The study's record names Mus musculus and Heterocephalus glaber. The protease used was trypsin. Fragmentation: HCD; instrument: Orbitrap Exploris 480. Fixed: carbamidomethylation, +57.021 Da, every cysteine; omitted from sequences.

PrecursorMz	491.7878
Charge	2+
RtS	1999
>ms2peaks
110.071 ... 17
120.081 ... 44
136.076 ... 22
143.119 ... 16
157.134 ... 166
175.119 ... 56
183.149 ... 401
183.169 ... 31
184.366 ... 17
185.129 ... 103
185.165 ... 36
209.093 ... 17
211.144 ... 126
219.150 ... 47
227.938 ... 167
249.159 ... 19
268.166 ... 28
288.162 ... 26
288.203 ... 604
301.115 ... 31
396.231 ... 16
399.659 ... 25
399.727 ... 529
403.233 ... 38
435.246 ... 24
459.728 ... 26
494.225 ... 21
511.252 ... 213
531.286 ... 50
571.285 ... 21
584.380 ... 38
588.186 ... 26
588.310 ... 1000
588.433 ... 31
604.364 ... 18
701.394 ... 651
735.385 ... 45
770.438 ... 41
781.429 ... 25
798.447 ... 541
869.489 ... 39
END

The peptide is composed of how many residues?
The peptide has 9 residues.

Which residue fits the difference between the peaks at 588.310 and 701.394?
Measured gap 113.084 versus residue mass 113.084: a match to leucine or isoleucine (L/I).

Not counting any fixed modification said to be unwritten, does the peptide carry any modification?
Modifications to report: none.

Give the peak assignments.
175.119 [y1 +R] | 288.203 [y2 +I] | 403.233 [y3 +D] | 531.286 [y4 +Q] | 588.310 [y5 +G] | 701.394 [y6 +L] | 798.447 [y7 +P] | 399.727 [y7^2] | 869.489 [y8 +A] | 435.246 [y8^2] | 185.129 [b2 +LA] | 571.285 [y5-NH3] | 157.134 [a2] | 183.149 [int PL-CO] | 211.144 [int PL] | 268.166 [int PLG] | 301.115 [int GQD] | 511.252 [int PLGQD]

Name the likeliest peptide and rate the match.
LAPLGQDIR
Posterior probability: 99%

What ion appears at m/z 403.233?
m/z 403.233 represents y3, namely the last 3 residues (DIR), charge 1+.

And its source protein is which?
Apolipoprotein A-I (Apoa1, G5BQH5, Heterocephalus glaber), residues 164 to 172.